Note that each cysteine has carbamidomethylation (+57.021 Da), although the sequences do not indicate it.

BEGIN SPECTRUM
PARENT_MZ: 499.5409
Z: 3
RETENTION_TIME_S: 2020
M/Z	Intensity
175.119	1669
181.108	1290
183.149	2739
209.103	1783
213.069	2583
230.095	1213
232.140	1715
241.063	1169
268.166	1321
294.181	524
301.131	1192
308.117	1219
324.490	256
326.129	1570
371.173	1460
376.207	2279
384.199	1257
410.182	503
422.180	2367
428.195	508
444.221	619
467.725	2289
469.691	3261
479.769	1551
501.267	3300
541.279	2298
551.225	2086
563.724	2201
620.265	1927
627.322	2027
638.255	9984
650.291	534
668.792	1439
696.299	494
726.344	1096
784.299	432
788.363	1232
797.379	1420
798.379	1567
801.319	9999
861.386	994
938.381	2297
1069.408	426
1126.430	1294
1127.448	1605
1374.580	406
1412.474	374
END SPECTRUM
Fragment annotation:
175.119	y1
422.180	y3
551.225	y4
638.255	y5
801.319	y6
938.381	y7
469.691	y7++
1069.408	y8
1126.430	y9
563.724	y9++
620.265	y10++
668.792	y11++
371.173	b3
428.195	b4
696.299	b6
784.299	y6-NH3
410.182	b4-H2O
230.095	a2
268.166	int(PIG)
301.131	int(HY)
326.129	int(GMH)
Rank 1: CPIGMHYSECSR (0.99)
Monoisotopic mass: 1495.6006 Da | Precursor mass error: +0.2 ppm | Share of listed intensity explained: 56% | Backbone bonds with an ion: 10 of 11 | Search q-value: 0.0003 | From protein: von Willebrand factor (vwf, A0ABM3CDC4) | Residues the ladder does not order: C10-S11

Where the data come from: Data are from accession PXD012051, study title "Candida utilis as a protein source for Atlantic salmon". The sample was taken from Salmo salar. Recorded for this sample: material: blood plasma. Digested with trypsin. The data come from Q Exactive.